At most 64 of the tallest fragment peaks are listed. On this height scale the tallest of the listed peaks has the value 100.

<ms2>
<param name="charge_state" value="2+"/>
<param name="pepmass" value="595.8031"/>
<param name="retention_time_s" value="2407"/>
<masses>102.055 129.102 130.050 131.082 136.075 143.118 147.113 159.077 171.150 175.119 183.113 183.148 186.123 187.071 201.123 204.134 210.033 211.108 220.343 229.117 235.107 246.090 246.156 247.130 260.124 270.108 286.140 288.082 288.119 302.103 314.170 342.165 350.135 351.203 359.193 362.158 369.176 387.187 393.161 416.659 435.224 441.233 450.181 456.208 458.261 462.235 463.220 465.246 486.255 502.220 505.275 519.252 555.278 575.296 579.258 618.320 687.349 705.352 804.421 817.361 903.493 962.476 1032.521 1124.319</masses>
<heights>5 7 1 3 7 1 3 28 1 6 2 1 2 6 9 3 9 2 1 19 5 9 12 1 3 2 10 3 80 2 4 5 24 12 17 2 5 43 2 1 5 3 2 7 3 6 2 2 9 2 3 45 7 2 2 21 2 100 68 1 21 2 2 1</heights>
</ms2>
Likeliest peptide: TGEVVSVGSEAR (0.99)
Modified residues: none; Chemical formula: C48H83N15O20; Calculated monoisotopic mass: 1189.5939 Da; Precursor error: -1.9 ppm; Organism: Liquorilactobacillus hordei; Measured neutral mass: 1189.592 Da
Identified fragments: imm E (102.055), a2 (131.082), b2 (159.077), y1 (175.119), int. GE (187.071), int. EV-CO (201.123), int. EV-H2O (211.108), int. EV (229.117), y2 (246.156), a3 (260.124), b3-H2O (270.108), int. GEV (286.140), b3 (288.119), a4 (359.193), b4-H2O (369.176), b4 (387.187), a5 (458.261), y4 (462.235), b5 (486.255), y5 (519.252), b6-H2O (555.278), y6 (618.320), y7 (705.352), y8 (804.421), y9 (903.493)

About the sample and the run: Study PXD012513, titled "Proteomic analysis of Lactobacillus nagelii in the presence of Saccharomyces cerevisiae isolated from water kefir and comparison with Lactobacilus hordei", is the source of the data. Conditions of this sample: organism: Liquorilactobacillus hordei; strain: TMW 1.1822; material: whole culture cells; treatment: none (single culture); time: 10 hour; medium: water kefir medium. The protein sample was treated with trypsin for digestion. Peptides were fragmented with HCD and the spectra were recorded on Q Exactive HF.